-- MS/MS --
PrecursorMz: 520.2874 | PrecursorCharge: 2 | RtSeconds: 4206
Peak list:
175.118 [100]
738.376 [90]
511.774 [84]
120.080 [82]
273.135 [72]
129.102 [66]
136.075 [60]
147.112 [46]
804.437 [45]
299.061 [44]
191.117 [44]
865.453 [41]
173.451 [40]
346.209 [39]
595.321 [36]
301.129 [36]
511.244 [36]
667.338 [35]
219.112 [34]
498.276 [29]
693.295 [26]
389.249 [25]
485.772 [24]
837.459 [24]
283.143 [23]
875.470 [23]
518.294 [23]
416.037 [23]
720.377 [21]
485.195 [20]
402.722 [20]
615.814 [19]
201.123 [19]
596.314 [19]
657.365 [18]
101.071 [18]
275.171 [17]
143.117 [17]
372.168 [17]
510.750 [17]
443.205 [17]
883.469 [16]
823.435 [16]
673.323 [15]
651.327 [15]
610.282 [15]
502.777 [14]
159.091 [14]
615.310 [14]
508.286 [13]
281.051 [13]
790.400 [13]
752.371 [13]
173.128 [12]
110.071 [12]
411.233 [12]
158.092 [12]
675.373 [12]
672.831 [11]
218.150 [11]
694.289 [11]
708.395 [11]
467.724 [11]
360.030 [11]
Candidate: FAFRETLR, probability 0.50; alternatively FAFRETIR, probability 0.50
The I/L forms fit the peaks equally well.
Measured neutral mass: 1038.560 Da
Explained peaks for the first candidate:
- 175.118: y1 +R
- 389.249: y3 +TL
- 518.294: y4 +E
- 411.233: y6 2+ +FR
- 219.112: b2 +FA
- 651.327: b5 +FRE
- 752.371: b6 +T
- 865.453: b7 +L
- 158.092: y1-NH3
- 657.365: y5-NH3
- 804.437: y6-NH3
- 402.722: y6-NH3 2+
- 875.470: y7-NH3
- 191.117: a2
- 837.459: a7
- 511.774: p-NH3 2+
- 120.080: imm(F)

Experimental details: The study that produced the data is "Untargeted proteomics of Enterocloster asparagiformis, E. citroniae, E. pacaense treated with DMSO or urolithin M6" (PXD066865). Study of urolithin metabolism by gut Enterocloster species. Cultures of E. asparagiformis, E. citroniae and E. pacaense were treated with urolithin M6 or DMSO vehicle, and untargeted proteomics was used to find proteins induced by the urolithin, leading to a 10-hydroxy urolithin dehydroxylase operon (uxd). Sample conditions: material: cell lysate; treatment: vehicle (DMSO); time: 4 h. Proteins were cut into peptides with trypsin. Data acquired on Orbitrap Fusion.